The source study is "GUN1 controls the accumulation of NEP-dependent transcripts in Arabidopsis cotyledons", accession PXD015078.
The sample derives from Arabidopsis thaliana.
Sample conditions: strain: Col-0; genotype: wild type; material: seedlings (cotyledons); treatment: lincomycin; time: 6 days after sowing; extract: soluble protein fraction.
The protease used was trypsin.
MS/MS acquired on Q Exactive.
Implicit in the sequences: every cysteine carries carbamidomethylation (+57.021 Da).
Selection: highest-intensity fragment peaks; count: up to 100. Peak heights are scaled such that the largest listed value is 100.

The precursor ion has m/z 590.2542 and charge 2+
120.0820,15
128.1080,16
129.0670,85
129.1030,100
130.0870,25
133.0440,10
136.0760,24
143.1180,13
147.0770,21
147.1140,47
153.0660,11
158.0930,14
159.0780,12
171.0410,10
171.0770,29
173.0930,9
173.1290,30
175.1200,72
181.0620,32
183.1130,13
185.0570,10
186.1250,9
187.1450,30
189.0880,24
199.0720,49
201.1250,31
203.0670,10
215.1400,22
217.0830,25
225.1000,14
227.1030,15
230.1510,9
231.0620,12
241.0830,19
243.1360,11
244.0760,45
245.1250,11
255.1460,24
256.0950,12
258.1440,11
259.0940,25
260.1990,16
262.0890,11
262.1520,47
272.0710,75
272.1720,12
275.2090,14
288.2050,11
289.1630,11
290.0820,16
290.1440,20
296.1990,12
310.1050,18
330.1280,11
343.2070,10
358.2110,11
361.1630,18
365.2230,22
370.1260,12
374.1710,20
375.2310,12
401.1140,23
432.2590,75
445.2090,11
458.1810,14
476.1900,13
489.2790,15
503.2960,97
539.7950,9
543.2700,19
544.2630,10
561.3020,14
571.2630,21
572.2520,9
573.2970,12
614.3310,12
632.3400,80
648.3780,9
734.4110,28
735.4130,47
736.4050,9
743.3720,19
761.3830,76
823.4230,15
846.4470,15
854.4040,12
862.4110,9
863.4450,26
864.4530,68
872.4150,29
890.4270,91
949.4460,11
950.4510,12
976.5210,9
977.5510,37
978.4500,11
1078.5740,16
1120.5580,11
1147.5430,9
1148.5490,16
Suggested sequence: ECEEEAGISR
Est. probability: 99%
Precursor error: +5.5 ppm
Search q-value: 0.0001
Measured neutral mass: 1178.494 Da
Stretches of unproven order: E1-C2, G7-I8
Peak labels: [(133.04, "immonium C(cam)"), (158.09, "y1-NH3"), (175.12, "y1"), (245.13, "y2-NH3"), (258.14, "GIS internal"), (262.09, "a2"), (262.15, "y2"), (272.07, "b2-H2O"), (290.08, "b2"), (358.21, "y3-NH3"), (401.11, "b3-H2O"), (432.26, "y4"), (503.30, "y5"), (614.33, "y6-H2O"), (632.34, "y6"), (743.37, "y7-H2O"), (761.38, "y7"), (872.42, "y8-H2O"), (890.43, "y8")]